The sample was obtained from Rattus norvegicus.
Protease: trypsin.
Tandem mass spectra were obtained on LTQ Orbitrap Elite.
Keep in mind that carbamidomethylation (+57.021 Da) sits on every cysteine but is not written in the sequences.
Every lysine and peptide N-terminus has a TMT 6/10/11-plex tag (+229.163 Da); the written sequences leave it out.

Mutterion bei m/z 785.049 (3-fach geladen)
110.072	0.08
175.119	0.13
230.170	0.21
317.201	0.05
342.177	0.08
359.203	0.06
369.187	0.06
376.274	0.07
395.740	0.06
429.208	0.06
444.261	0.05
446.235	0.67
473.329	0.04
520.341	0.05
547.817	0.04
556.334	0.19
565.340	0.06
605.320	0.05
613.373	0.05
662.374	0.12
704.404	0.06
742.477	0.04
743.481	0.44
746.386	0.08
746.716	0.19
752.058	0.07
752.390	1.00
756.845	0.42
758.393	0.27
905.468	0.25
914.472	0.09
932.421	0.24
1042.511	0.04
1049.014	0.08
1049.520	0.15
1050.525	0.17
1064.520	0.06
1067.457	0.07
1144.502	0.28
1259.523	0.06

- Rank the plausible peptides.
  #1 SKS(ph)PRDPDANWDSPSR 0.99

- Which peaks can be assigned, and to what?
  175.119 y1 | 230.170 whole tag | 317.201 b1 | 342.177 y3-NH3 | 359.203 y3 | 369.187 internal PRD | 429.208 y4-NH3 | 446.235 y4 | 556.334 b6-H3PO4 2+ | 605.320 b6 2+ | 662.374 b8-H3PO4 2+ | 743.481 b3-H3PO4 | 752.390 precursor-H3PO4 3+ | 756.845 y13 2+ | 905.468 b12-H3PO4 2+ | 932.421 y8 | 1144.502 y10 | 1259.523 y11